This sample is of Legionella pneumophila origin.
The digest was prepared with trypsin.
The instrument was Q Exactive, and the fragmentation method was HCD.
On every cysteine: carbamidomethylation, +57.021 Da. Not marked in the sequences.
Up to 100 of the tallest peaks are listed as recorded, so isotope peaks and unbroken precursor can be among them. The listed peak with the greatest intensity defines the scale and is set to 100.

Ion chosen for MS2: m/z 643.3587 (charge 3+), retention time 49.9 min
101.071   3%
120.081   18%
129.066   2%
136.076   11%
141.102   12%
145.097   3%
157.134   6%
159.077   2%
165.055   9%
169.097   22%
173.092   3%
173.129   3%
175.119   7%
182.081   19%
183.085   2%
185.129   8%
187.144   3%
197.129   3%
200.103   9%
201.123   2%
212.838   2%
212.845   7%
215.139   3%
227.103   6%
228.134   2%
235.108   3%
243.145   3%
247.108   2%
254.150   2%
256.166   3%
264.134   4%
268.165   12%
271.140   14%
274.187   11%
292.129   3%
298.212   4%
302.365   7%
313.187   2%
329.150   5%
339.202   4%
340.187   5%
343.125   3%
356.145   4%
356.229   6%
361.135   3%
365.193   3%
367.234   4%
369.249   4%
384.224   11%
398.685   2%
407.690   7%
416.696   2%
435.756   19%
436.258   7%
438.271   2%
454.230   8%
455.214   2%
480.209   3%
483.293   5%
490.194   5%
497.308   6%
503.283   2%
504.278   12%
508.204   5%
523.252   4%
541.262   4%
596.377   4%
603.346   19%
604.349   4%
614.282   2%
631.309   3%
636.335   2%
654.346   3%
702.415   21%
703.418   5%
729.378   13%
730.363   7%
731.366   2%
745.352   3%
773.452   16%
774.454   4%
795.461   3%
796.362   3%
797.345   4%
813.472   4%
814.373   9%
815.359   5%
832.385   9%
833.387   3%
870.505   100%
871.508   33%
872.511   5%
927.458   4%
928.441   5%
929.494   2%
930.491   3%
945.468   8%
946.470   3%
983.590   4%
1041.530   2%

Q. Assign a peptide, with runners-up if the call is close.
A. QYPELNSLIPAVVTEVR, probability 0.99

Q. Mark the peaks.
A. 101.071 -> a1, 136.076 -> Y immonium, 141.102 -> internal PA-CO, 169.097 -> internal PA, 173.129 -> internal SL-CO, 175.119 -> y1, 201.123 -> internal SL, 227.103 -> internal PE, 228.134 -> internal LN, 264.134 -> a2, 268.165 -> internal PAV, 274.187 -> y2, 292.129 -> b2, 340.187 -> internal PEL, 367.234 -> internal PAVV, 435.756 -> y8++, 436.258 -> y8++ M+1, 454.230 -> internal PELN, 483.293 -> y9-H2O++, 504.278 -> y4, 541.262 -> internal PELNS, 603.346 -> y5, 604.349 -> y5 M+1, 614.282 -> b5-NH3, 631.309 -> b5, 654.346 -> internal PELNSL, 702.415 -> y6, 703.418 -> y6 M+1, 745.352 -> b6, 773.452 -> y7, 774.454 -> y7 M+1, 814.373 -> b7-H2O, 815.359 -> b7-NH3, 832.385 -> b7, 833.387 -> b7 M+1, 870.505 -> y8, 871.508 -> y8 M+1, 872.511 -> y8 M+2, 927.458 -> b8-H2O, 928.441 -> b8-NH3, 945.468 -> b8, 946.470 -> b8 M+1, 983.590 -> y9, 1041.530 -> b9-NH3